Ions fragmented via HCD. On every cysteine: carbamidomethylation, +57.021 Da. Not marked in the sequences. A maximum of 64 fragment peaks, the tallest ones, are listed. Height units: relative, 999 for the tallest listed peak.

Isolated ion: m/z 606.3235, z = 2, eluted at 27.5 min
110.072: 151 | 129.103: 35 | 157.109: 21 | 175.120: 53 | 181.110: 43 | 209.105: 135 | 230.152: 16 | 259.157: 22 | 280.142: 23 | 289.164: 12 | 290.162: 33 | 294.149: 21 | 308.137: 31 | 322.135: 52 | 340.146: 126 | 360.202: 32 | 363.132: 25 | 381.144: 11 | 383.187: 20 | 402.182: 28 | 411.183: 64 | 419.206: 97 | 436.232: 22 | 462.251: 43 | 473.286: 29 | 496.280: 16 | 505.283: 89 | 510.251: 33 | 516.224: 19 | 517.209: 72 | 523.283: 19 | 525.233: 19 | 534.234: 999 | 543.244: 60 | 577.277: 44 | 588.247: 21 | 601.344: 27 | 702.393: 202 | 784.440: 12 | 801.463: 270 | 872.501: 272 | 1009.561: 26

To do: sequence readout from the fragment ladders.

The precursor has m/z 606.3235 and charge 2+, which gives a neutral mass of 1210.632 Da.

y series, read from the C-terminus, starting from water plus a proton (19.018):
y1 175.120: +156.102 = R
y2 289.164: +114.044 = N
y3 360.202: +71.038 = A
y4 473.286: +113.084 = L/I
y5 601.344: +128.058 = Q
y6 702.393: +101.049 = T
y7 801.463: +99.070 = V
y8 872.501: +71.038 = A
y9 1009.561: +137.060 = H
From the final y ion to the whole peptide (MH+): 202.08 = a gap that could be A + M, or D + S, or T + T

Take a proton (1.007) as the start and read the b series from the N-terminus:
b 340.146: +339.139 = residues not identified by this step
b 411.183: +71.037 = A
b 510.251: +99.068 = V

Result: <gap 202.08>HAVTQLANR, incomplete where a mass is shown. Each L may be isoleucine.

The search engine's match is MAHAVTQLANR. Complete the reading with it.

MA weighs 202.078, for the gap of 202.08.
Peptide mass: 1210.624 Da (calculated).

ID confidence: 0.99
Explained peaks: 872.501 y8, 801.463 y7, 702.393 y6, 110.072 immonium H, 209.105 int(AH), 340.146 b3, 505.283 y9^2+, 411.183 b4, 175.120 y1, 322.135 b3-H2O, 181.110 int(AH-CO), 510.251 b5, 360.202 y3, 473.286 y4, 601.344 y5, 1009.561 y9, 280.142 int(AHA), 157.109 y1-H2O, 383.187 a4, 496.280 y9-H2O^2+, 289.164 y2, 784.440 y7-NH3